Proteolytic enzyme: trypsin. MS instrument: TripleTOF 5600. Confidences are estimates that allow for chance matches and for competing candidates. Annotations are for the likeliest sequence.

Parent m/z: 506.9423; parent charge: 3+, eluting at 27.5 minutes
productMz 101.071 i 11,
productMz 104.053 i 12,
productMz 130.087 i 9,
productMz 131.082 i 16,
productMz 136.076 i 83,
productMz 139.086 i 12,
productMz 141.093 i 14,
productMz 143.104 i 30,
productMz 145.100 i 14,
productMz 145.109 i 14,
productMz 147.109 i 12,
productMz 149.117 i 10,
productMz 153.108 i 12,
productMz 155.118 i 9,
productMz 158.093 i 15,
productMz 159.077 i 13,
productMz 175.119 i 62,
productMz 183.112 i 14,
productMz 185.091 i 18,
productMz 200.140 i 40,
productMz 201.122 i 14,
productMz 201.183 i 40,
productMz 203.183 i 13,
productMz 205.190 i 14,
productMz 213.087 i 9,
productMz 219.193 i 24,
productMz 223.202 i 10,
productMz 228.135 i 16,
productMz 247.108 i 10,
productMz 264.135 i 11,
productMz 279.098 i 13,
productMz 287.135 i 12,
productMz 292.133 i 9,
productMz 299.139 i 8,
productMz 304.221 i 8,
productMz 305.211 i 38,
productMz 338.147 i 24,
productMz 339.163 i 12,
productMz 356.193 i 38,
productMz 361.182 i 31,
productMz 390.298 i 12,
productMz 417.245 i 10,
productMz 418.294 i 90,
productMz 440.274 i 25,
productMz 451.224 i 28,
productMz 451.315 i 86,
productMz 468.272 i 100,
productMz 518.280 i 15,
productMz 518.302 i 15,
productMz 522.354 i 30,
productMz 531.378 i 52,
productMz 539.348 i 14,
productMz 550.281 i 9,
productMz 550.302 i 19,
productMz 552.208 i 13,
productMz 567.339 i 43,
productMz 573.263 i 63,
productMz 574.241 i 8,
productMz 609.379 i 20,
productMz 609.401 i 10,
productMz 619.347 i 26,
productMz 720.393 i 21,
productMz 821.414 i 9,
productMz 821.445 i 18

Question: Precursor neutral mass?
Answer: That works out to 1517.805 Da: (m/z − 1.00728) × 3.

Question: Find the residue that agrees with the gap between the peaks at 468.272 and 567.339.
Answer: The peaks are 99.067 apart, matching valine (V) with residue mass 99.068.

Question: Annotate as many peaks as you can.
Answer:
m/z 175.119: y1
m/z 417.245: y3
m/z 518.302: y4
m/z 619.347: y5
m/z 720.393: y6
m/z 821.445: y7
m/z 468.272: b1
m/z 567.339: b2
m/z 158.093: y1-NH3
m/z 287.135: y2-NH3
m/z 440.274: a1
m/z 539.348: a2
m/z 104.053: Imm-M
m/z 136.076: Imm-Y
m/z 305.211: tag ion

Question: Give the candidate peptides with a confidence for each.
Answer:
#1 [iTRAQ8plex]-YVMTTTTLER	0.99

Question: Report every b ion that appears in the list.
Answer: b1 and b2.

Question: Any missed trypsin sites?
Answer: Missed cleavages: none.

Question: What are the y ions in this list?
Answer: y1, y3, y4, y5, y6 and y7.